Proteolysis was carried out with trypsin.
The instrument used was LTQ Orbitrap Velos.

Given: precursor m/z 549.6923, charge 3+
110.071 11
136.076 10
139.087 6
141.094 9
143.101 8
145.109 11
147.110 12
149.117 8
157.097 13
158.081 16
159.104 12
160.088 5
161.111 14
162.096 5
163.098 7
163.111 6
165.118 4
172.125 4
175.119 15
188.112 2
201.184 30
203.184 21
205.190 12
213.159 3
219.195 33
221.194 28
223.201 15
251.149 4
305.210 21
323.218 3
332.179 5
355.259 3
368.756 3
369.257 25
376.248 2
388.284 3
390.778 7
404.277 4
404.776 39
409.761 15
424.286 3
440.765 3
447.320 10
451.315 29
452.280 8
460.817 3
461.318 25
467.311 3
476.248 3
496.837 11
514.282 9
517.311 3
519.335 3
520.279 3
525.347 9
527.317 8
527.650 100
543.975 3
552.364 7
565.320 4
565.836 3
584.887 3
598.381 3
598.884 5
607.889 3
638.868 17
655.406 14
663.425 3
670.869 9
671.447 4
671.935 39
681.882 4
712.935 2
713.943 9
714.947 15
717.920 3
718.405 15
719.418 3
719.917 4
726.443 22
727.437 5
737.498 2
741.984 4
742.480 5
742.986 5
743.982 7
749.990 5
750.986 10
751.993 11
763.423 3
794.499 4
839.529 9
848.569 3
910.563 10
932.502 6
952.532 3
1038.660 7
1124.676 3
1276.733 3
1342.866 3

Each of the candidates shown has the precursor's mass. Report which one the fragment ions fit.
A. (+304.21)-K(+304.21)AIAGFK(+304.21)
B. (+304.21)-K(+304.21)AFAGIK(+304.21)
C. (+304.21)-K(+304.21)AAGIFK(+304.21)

Answer A: (+304.21)-K(+304.21)AIAGFK(+304.21). Matches among the b and y ions: 12 for A, 6 for B and 8 for C.

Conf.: 99%
Explained peaks: {"451.315": "y1+", "598.381": "y2+", "655.406": "y3+", "726.443": "y4+", "839.529": "y5+", "910.563": "y6+", "369.257": "b1++", "404.776": "b2++", "461.318": "b3++", "496.837": "b4++", "525.347": "b5++", "598.884": "b6++", "305.210": "tag ion"}